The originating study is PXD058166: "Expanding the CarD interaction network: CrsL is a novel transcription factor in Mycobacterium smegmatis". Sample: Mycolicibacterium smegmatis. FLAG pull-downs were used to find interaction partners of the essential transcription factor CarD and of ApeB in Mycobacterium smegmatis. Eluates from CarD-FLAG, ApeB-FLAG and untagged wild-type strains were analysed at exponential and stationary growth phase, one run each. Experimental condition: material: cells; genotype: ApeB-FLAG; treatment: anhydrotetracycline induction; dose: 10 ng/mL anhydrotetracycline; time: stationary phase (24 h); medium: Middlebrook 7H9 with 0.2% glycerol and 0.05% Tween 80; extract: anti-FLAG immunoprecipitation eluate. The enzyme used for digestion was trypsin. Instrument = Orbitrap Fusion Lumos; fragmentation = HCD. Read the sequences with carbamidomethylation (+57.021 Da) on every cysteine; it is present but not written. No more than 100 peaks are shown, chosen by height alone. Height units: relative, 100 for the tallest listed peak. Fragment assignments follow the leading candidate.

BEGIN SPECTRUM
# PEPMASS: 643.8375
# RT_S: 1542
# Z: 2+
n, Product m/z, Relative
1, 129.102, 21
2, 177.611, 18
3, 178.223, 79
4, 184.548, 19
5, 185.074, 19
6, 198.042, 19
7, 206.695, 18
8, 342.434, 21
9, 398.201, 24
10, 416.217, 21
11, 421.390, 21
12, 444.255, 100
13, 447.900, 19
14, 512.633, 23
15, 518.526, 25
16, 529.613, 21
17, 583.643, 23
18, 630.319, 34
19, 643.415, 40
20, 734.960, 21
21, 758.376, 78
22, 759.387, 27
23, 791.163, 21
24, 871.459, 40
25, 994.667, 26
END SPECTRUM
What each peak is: y4 (444.26), y6 (630.32), y7 (758.38), y8 (871.46), b5 (416.22), b5-H2O (398.20), y7 13C (759.39)
Potential peptides:
  SAVSALQADPTAR, 90%
Precursor mass error: -1.7 ppm
Cleavages seen: 4 of 12
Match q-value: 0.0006
Precursor neutral mass: 1285.660 Da
Residues whose order the peaks leave open: S1-A5, A8-D9, P10-R13